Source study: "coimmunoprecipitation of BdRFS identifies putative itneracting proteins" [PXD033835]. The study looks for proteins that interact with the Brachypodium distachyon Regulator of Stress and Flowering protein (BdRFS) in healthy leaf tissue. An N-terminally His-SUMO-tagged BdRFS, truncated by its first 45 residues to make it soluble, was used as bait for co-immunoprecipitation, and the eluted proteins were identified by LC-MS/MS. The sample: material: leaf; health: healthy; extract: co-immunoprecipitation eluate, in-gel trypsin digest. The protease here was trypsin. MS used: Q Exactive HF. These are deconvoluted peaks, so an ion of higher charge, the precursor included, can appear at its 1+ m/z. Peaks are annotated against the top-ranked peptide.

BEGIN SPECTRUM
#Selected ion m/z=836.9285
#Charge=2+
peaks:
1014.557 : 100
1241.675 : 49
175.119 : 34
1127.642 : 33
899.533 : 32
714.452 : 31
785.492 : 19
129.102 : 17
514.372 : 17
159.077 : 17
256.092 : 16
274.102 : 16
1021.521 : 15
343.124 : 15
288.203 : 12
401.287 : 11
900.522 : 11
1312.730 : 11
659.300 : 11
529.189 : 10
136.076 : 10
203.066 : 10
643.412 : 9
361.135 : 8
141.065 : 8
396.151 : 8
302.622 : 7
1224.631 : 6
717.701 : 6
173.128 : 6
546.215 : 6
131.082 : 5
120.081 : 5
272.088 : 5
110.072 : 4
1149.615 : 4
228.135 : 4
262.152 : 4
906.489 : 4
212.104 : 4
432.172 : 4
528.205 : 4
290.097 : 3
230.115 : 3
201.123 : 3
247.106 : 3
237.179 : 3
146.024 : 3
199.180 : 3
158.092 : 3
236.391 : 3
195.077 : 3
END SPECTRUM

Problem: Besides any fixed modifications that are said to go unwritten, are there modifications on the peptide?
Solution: None.

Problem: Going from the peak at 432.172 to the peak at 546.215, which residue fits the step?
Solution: Observed 114.043, residue mass 114.043, matched to asparagine (N).

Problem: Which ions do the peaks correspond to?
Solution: y1+ at 175.119; y2+ at 288.203; y3+ at 401.287; y4+ at 514.372; y5+ at 643.412; y6+ at 714.452; y7+ at 785.492; y8+ at 899.533; y9+ at 1014.557; y10+ at 1127.642; y11+ at 1241.675; y12+ at 1312.730; b2+ at 159.077; b3+ at 274.102; b4+ at 361.135; b5+ at 432.172; b6+ at 546.215; b7+ at 659.300; y1-NH3+ at 158.092; b2-H2O+ at 141.065; b3-H2O+ at 256.092; b4-H2O+ at 343.124; b6-H2O+ at 528.205; b6-NH3+ at 529.189; a2+ at 131.082; SD internal at 203.066; NL internal at 228.135; SDS-H2O internal at 272.088; SDS internal at 290.097

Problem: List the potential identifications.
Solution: ASDSANLDNAAELLLR (0.99)

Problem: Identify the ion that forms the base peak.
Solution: The peak at m/z 1014.557 is y9+: the last 9 residues (DNAAELLLR), charge 1+.